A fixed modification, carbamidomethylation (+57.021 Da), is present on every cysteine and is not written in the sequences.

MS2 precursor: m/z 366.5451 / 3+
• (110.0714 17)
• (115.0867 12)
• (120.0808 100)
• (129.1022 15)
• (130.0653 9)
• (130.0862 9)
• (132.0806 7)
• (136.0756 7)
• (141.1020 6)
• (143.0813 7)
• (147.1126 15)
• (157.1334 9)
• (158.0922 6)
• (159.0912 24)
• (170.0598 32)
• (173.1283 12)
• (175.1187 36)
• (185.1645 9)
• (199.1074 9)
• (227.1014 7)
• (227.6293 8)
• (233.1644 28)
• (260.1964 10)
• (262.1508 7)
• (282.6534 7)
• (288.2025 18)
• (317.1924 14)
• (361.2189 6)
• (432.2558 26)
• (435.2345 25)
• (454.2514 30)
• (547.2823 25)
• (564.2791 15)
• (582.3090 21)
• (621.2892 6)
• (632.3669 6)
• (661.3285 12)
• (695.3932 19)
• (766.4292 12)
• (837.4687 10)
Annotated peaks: 175.1187 y1 +R, 317.1924 y3 +AA, 454.2514 y4 +H, 227.6293 y4 2+, 582.3090 y5 +Q, 695.3932 y6 +L, 766.4292 y7 +A, 837.4687 y8 +A, 158.0922 y1-NH3, 233.1644 a2, 115.0867 internal AA-CO, 143.0813 internal AA, 110.0714 imm. H, 120.0808 imm. F
Best match: FIAALQHAAR
Conf.: almost certain, 99%
PTMs: none
Formula: C50H80N16O12
Calculated monoisotopic mass: 1096.6142 Da
Intensity explained: 49%
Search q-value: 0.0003
Residues the ladder does not order: F1-I2

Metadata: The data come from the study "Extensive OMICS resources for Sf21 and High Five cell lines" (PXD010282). Species in the dataset: Spodoptera frugiperda and Trichoplusia ni. Sample details: strain: Sf21; material: cells; extract: tryptic peptides, high pH reversed-phase prefractionated; method: MaxQuant Andromeda peak list, HCD FTMS. Proteins were digested with trypsin. Where isotope peaks gave a fragment's charge, it was converted to its singly charged m/z.